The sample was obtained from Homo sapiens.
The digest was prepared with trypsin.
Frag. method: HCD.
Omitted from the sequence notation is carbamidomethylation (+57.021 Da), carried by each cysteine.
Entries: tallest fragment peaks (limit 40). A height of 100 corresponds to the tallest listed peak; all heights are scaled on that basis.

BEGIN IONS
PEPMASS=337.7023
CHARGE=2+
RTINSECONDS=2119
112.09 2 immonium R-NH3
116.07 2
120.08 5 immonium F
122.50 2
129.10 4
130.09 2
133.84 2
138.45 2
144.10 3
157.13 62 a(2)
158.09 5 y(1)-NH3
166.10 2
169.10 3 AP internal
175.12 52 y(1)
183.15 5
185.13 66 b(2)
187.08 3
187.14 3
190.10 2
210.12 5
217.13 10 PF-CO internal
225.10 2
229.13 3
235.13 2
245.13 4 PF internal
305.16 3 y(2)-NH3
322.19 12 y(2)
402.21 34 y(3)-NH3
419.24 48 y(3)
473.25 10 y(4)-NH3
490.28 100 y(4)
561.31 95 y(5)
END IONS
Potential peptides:
1) IAAPFR (secure, 99%)
Formula: C32H51N9O7; Matched intensity: 93%; Backbone bonds with an ion: 5 of 5; From protein: Protein TASOR 2 (TASOR2, Q5VWN6); Protein positions: 2421-2426; Protein's organism: Homo sapiens; Stretches of unproven order: none